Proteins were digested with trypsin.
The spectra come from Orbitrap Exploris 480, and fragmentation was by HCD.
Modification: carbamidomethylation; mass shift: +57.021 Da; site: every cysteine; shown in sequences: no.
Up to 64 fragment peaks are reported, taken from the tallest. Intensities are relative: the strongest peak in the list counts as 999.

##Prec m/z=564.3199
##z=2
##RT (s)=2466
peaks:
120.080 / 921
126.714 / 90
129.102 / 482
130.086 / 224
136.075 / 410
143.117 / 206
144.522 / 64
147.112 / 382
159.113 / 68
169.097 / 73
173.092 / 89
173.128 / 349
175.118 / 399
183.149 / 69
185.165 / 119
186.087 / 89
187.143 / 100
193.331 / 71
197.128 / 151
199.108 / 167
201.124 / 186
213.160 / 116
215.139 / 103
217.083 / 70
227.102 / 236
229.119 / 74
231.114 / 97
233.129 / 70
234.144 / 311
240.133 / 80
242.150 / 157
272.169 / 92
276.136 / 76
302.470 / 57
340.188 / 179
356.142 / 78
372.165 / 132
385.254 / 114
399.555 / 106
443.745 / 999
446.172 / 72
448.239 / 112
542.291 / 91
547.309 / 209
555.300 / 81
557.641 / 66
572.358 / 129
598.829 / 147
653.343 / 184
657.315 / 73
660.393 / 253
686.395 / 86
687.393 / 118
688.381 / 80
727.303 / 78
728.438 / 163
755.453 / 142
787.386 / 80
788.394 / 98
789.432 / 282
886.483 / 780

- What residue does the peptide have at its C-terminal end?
  Lysine (K).

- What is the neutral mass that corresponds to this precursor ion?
  It is 1126.625 Da, since (m/z − 1.00728) × 2 gives that value.

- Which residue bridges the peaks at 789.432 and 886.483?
  Difference 97.051, in line with proline (P) (residue mass 97.053).

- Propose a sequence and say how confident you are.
  AGLPELVVDSK
Confidence: confident, 99%

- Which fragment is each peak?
  129.10 y1-H2O, 130.09 y1-NH3, 147.11 y1, 234.14 y2, 242.15 b3, 340.19 int. LPE, 443.75 y8^2, 448.24 y4, 547.31 y5, 660.39 y6, 789.43 y7, 886.48 y8

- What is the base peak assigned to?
  m/z 443.745: y8^2, the last 8 residues (PELVVDSK), charge 2+.

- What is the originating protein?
  Early growth response factor homolog 1 (egrh-1, Q18250), residues 192 to 202.

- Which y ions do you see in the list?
  y1, y2, y4, y5, y6, y7 and y8.